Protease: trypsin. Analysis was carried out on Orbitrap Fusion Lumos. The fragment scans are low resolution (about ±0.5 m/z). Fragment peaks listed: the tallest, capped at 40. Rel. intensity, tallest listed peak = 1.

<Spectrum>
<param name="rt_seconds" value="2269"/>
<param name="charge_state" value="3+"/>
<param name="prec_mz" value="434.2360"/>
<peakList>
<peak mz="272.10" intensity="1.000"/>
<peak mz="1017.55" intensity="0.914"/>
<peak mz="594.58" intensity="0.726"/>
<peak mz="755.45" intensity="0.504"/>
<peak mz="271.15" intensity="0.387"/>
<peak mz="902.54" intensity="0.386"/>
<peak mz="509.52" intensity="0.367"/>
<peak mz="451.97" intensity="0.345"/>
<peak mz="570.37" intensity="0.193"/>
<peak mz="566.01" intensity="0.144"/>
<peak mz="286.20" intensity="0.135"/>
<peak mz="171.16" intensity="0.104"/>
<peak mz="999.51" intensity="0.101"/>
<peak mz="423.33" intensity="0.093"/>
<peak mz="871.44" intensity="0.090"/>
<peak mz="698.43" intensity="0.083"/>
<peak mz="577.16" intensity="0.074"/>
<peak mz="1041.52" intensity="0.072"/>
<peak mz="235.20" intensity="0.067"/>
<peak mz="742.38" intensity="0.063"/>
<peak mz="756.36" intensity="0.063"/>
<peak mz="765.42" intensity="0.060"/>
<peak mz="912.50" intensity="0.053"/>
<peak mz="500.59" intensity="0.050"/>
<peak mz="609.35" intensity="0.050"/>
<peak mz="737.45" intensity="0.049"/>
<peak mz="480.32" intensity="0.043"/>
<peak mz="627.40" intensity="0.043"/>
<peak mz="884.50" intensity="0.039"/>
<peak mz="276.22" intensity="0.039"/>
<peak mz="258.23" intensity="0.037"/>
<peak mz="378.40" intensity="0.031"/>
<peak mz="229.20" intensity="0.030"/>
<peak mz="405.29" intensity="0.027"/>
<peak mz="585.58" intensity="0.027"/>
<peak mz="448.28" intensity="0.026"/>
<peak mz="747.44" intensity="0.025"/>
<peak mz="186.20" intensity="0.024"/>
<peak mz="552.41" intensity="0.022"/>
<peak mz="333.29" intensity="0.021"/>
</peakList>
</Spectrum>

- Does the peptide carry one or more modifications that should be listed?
  The answer is no.

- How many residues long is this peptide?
  It contains 11 residues.

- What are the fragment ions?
  276.22: y2
423.33: y3
570.37: y4
698.43: y5
755.45: y6
378.40: y6^2+
902.54: y7
451.97: y7^2+
1017.55: y8
509.52: y8^2+
566.01: y9^2+
594.58: y10^2+
171.16: b2
258.23: y2-H2O
405.29: y3-H2O
552.41: y4-H2O
737.45: y6-H2O
884.50: y7-H2O
999.51: y8-H2O
756.36: y6 isotope

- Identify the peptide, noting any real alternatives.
  LGIDFGKFFEK (prob. 0.99)

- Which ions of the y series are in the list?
  y2, y3, y4, y5, y6, y7, y8, y9 and y10.